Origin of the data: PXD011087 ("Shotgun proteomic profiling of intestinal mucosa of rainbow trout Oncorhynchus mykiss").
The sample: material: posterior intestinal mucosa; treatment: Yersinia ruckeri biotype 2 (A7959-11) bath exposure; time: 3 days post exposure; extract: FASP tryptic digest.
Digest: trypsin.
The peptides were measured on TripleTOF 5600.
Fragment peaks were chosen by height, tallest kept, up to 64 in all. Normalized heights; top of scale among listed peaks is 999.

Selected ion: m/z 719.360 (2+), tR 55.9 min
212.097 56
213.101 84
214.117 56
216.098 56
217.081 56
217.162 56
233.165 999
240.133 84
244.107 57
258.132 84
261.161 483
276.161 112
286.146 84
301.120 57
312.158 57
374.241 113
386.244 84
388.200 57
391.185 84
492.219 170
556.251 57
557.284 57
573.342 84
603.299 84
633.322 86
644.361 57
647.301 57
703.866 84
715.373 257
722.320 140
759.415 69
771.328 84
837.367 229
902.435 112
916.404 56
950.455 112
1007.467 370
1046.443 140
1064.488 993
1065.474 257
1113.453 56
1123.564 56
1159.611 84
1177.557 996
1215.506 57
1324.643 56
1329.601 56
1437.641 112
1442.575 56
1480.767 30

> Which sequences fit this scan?
LFIGGLDTETDEK
P(correct): 0.99
Alternatives: none close

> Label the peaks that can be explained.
[(233.165, "a2"), (1177.557, "y11"), (1064.488, "y10"), (261.161, "b2"), (1007.467, "y9"), (837.367, "y7"), (722.320, "y6"), (1046.443, "y10-H2O"), (374.241, "b3"), (276.161, "y2"), (950.455, "y8"), (391.185, "y3"), (217.081, "DT internal"), (1324.643, "y12")]

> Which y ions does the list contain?
y2, y3, y6, y7, y8, y9, y10, y11 and y12.

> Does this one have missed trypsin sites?
The peptide contains none.

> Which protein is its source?
RNA binding motif protein X-linked (LOC110504944, A0A060XNY6), residues 10 to 22.

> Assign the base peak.
At m/z 233.165: a2, corresponding to the first 2 residues (LF), charge 1+, minus CO.